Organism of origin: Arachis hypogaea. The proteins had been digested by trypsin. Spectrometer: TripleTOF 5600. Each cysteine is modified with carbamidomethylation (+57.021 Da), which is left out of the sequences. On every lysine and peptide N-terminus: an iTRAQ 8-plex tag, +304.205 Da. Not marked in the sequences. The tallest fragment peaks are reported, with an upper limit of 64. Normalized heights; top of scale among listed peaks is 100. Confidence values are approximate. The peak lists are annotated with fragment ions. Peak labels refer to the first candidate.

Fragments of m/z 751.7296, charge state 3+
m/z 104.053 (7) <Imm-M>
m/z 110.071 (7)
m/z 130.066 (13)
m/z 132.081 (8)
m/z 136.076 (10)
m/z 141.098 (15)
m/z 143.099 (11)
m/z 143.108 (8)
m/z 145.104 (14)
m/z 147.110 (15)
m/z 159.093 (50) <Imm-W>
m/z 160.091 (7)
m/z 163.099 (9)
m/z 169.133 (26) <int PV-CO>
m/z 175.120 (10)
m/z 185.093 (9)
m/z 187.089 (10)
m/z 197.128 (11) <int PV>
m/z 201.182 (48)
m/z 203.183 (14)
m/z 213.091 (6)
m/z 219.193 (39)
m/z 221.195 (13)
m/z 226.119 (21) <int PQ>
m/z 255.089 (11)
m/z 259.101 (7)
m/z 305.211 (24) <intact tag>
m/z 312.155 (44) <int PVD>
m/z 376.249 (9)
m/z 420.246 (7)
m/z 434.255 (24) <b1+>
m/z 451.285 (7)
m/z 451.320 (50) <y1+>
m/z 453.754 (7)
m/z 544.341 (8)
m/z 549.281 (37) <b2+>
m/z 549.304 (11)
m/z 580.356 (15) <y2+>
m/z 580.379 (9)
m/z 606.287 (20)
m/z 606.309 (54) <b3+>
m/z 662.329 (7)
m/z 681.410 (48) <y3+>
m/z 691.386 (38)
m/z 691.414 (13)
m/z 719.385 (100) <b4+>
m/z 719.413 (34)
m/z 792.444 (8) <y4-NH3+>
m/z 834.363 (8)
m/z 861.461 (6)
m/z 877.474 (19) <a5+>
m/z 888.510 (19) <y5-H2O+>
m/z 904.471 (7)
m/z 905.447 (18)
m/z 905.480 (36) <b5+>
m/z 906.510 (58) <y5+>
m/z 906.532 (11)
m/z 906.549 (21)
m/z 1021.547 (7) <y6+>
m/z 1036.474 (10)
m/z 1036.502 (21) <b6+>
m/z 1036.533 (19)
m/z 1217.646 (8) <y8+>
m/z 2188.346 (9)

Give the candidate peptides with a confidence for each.
EDGLWMPVDPQTEK - 99%